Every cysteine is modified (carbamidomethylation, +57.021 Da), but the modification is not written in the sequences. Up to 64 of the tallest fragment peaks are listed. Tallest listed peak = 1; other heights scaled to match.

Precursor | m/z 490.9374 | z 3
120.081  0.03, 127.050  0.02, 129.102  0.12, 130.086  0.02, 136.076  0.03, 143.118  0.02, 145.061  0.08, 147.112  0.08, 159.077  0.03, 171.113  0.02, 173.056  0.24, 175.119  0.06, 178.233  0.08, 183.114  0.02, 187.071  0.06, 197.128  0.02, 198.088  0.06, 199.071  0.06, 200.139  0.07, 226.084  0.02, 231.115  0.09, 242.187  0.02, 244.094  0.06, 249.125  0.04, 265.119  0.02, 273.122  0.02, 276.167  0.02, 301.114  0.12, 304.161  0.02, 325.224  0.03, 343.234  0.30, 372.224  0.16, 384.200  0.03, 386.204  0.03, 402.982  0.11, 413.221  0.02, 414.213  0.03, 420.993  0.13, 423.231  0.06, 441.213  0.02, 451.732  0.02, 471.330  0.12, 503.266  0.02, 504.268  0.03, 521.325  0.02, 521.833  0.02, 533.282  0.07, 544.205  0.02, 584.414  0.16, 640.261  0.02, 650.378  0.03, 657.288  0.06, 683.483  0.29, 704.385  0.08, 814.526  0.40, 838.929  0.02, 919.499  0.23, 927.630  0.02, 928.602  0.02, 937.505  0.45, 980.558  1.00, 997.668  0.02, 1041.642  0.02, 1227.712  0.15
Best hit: N(deam)GAGENIMVIKPVK 98%
Mods: deamidation on N1; Calculated mass: 1469.7912 Da; Share of listed intensity explained: 41%; Bonds covered: 11 of 13; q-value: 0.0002; Species: Trichoplusia ni; Precursor neutral mass: 1469.790 Da; Order not fixed by the main ion series: N1-G2, P12-V13
Annotation: 147.112 y1 +K, 343.234 y3 +PV, 471.330 y4 +K, 584.414 y5 +I, 683.483 y6 +V, 814.526 y7 +M, 1041.642 y9 +NI, 521.325 y9²⁺, 1227.712 y11 +GE, 173.056 b2 +N(deam)G, 244.094 b3 +A, 301.114 b4 +G, 544.205 b6 +EN, 657.288 b7 +I, 129.102 y1-H2O, 130.086 y1-NH3, 325.224 y3-H2O, 226.084 b3-H2O, 640.261 b7-NH3, 145.061 a2, 273.122 a4

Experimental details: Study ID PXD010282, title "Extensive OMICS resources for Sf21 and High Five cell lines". The study's record names Spodoptera frugiperda and Trichoplusia ni. Experimental condition: strain: High Five; material: cells; extract: tryptic peptides, high pH reversed-phase prefractionated; method: MaxQuant Andromeda peak list, HCD FTMS. Digested with trypsin. The software merged each recognised isotope cluster into one peak at charge 1.